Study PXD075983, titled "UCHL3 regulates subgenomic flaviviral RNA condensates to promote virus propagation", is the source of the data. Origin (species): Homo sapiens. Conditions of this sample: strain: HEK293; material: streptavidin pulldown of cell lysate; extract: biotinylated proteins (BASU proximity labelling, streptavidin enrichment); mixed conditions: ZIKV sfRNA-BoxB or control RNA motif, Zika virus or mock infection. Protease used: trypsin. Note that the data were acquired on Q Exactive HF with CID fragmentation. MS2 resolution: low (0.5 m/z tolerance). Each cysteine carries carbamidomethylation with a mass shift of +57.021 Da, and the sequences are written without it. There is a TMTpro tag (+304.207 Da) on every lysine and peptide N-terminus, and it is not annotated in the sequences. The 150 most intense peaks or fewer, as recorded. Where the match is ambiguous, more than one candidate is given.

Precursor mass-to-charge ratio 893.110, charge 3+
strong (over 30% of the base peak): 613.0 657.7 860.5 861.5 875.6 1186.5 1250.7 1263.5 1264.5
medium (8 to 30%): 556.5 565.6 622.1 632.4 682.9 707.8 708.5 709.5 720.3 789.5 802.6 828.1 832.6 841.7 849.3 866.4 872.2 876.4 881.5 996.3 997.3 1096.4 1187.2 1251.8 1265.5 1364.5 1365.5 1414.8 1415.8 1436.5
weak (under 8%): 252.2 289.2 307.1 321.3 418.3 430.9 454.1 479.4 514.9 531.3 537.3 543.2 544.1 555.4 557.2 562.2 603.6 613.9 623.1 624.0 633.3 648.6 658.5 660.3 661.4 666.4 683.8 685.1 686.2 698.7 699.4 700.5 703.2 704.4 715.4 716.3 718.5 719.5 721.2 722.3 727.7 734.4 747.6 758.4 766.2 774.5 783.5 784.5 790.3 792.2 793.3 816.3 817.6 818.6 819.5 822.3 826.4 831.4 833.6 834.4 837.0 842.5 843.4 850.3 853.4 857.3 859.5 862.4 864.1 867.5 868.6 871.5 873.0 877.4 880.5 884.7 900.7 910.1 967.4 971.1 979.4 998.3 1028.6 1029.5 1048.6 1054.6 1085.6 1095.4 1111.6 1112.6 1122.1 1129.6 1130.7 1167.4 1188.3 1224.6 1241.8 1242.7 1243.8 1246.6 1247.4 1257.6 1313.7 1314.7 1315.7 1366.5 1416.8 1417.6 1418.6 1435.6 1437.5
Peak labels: 307.1 (y2+ +QC), 720.3 (y5+ +HM(+15.99)E), 849.3 (y6+ +E), 996.3 (y7+ +F), 1095.4 (y8+ +V), 1263.5 (y10+ +PA), 1364.5 (y11+ +T), 682.9 (y11++), 1435.6 (y12+ +A), 418.3 (b1+ +I), 531.3 (b2+ +I), 789.5 (b4+ +EE), 860.5 (b5+ +A), 1028.6 (b7+ +PA), 1129.6 (b8+ +T), 1242.7 (b9+ +I), 622.1 (b9++), 1313.7 (b10+ +A), 657.7 (b10++), 1414.8 (b11+ +T), 707.8 (b11++), 841.7 (b14++ +PAV), 1186.5 (b19++), 1111.6 (b8-H2O+), 832.6 (b14-H2O++), 632.4 (a3+ or y10++), 721.2 (y5+ iso1), 790.3 (b4+ iso1), 850.3 (y6+ iso1), 861.5 (b5+ iso1), 1029.5 (b7+ iso1), 1112.6 (b8-H2O+ iso1), 1243.8 (b9+ iso1), 1314.7 (b10+ iso1), 1365.5 (y11+ iso1), 1415.8 (b11+ iso1)
Best hit: IIEEAPATIATPAVFEHM(+15.99)EQC (near certain)
Modified residues: oxidation on M18; Cleavages seen: 14 of 20; Protein: Acetyl-CoA carboxylase 1 (ACACA, Q13085); Position in protein: 387-407; Protein's organism: Homo sapiens; Measured neutral mass: 2676.308 Da; Cleavage: one end was not made by the enzyme